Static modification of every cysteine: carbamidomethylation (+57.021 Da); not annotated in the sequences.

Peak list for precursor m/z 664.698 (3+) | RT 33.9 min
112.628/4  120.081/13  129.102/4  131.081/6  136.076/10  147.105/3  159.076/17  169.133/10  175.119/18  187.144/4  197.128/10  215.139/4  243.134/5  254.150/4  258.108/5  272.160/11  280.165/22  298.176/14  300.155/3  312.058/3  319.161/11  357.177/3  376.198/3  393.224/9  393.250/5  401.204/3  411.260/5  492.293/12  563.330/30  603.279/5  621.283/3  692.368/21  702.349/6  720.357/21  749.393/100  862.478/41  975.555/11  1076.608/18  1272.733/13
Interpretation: SALEYGVPVTLIGEAVFAR
Posterior probability: 99%
Alternative assignments: none found
Molecular formula: C92H146N22O27
Theoretical neutral mass: 1991.0728 Da
Share of listed intensity explained: 94%
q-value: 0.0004
Organism: Homo sapiens
Residues the ladder does not order: S1-A2, Y5-G6, P8-V9, F17-A18
Peak identities:
imm F 120.081
a(2) 131.081
imm Y 136.076
b(2) 159.076
int VP-CO 169.133
y(1) 175.119
int TL-CO 187.144
int VP 197.128
int TL 215.139
int LE 243.134
b(3)-H2O 254.150
int GEA 258.108
b(3) 272.160
int PVT-H2O 280.165
int PVT 298.176
int IGE 300.155
int GEAV 357.177
y(3)-NH3 376.198
y(3) 393.224
b(4) 401.204
int PVTL 411.260
y(4) 492.293
y(5) 563.330
b(6)-H2O 603.279
b(6) 621.283
y(6) 692.368
b(7)-H2O 702.349
b(7) 720.357
y(7) 749.393
y(8) 862.478
y(9) 975.555
y(10) 1076.608
y(12) 1272.733

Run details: The sample is from Homo sapiens. Proteolytic enzyme: trypsin. Spectrometer: Q Exactive HF.